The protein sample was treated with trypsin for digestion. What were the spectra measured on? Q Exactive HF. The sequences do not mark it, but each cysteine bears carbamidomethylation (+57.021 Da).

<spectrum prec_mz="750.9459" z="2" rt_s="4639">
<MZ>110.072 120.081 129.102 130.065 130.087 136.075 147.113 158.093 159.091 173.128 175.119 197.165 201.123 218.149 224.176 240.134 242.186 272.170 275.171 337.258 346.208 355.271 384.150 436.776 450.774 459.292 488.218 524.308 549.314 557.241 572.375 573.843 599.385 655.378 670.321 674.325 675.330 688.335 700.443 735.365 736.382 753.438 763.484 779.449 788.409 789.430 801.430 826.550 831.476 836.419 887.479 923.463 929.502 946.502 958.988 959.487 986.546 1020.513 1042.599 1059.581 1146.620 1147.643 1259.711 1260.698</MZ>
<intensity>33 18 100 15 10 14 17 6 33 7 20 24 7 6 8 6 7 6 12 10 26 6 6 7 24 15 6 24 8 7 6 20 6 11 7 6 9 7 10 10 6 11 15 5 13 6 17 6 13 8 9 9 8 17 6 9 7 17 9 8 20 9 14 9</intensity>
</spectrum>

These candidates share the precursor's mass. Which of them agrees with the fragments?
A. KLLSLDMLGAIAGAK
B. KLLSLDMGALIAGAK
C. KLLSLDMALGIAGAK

B fits best. Matched b and y fragment ions: 14 for A, 16 for B and 14 for C.

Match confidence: near certain, 99%
Assigned peaks:
  129.102 y_1-H2O
  346.208 y_4
  1146.620 y_12
  147.113 y_1
  946.502 y_10
  459.292 y_5
  1259.711 y_13
  831.476 y_9
  275.171 y_3
  337.258 b_3-H2O
  130.087 y_1-NH3
  700.443 y_8
  1042.599 b_10
  929.502 b_9
  1059.581 y_11
  224.176 b_2-H2O
  201.123 y_2-NH3
  242.186 b_2
  218.149 y_2
  355.271 b_3
  572.375 y_6